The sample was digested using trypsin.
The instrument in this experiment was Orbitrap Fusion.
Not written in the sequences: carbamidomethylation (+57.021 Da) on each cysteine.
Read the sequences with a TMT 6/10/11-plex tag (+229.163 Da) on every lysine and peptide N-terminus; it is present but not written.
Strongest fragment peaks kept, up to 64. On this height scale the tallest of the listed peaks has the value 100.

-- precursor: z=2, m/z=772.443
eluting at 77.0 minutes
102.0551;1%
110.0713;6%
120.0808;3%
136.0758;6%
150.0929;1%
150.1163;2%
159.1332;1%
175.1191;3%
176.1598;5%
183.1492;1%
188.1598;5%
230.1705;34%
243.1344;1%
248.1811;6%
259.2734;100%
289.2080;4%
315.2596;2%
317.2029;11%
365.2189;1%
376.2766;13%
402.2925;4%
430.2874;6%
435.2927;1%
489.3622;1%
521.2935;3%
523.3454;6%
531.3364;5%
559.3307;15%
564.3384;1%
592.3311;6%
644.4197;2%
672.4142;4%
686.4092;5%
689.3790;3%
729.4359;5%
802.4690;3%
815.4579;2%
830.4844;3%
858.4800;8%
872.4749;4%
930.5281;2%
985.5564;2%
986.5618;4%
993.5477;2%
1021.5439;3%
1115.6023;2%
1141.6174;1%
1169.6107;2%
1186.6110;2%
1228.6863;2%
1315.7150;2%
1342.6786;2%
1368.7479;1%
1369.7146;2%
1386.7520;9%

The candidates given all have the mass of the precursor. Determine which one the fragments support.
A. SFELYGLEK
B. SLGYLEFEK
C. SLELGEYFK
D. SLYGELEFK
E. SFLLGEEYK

It's C: SLELGEYFK.

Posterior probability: 99%
Identified fragments:
E immonium: 102.06
F immonium: 120.08
Y immonium: 136.08
tag ion: 230.17
a(1): 289.21
b(1): 317.20
y(1): 376.28
a(2): 402.29
b(2): 430.29
y(2): 523.35
a(3): 531.34
b(3): 559.33
a(4): 644.42
b(4): 672.41
y(3): 686.41
b(5): 729.44
y(4): 815.46
a(6): 830.48
b(6): 858.48
y(5): 872.47
y(6): 985.56
a(7): 993.55
b(7): 1021.54